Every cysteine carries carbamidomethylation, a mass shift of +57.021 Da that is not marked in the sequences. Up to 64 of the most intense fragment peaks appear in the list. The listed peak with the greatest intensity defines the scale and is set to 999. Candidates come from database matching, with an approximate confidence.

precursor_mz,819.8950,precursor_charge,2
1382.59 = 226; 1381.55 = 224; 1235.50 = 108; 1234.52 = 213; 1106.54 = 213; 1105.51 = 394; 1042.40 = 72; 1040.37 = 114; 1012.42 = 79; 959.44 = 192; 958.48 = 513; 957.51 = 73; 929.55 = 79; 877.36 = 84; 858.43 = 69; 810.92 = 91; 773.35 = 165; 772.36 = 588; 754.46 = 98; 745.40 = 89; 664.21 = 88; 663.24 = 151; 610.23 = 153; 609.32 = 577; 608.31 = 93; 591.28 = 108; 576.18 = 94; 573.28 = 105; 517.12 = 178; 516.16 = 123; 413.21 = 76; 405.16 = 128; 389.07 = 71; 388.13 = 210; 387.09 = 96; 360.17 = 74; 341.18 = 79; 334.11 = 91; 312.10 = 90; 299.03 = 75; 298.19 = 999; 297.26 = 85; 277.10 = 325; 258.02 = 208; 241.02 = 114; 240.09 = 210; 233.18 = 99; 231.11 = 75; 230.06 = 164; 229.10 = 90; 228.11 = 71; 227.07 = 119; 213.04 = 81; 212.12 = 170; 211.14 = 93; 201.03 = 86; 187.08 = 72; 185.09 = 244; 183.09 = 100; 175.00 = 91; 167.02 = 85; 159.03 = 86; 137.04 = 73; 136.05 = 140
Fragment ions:
- 136.05: Y immonium
- 159.03: W immonium
- 167.02: y1-H2O
- 185.09: y1
- 230.06: a2
- 240.09: b2-H2O
- 258.02: b2
- 298.19: y2
- 387.09: b3-H2O
- 388.13: b3-NH3
- 389.07: b3-NH3 iso1
- 405.16: b3
- 413.21: y3
- 516.16: b4-H2O
- 517.12: b4-NH3
- 591.28: y5-H2O
- 609.32: y5
- 610.23: y5 iso1
- 663.24: b5-H2O
- 772.36: y6
- 773.35: y6 iso1
- 810.92: p-H2O++
- 958.48: y7
- 959.44: y7 iso1
- 1012.42: b7-H2O
- 1105.51: y8
- 1106.54: y8 iso1
- 1234.52: y9
- 1235.50: y9 iso1
- 1381.55: y10
- 1382.59: y10 iso1
Match: QEFEFWYPVDLR[Label:13C(6)15N(4)], probability 0.99
PTMs: a heavy SILAC label on R12 | Formula: C73[13C]6H105N13[15N]4O21 | Intensity explained: 69% | Source protein: Leucine--tRNA ligase, cytoplasmic (LARS1, Q9P2J5) | Residues: 660-671 | Precursor neutral mass: 1637.775 Da

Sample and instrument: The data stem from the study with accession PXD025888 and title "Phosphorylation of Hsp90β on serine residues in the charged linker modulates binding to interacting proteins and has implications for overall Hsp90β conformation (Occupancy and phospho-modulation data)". Derived from Homo sapiens. MS instrument: Orbitrap Fusion. The fragment scans are low resolution (about ±0.5 m/z).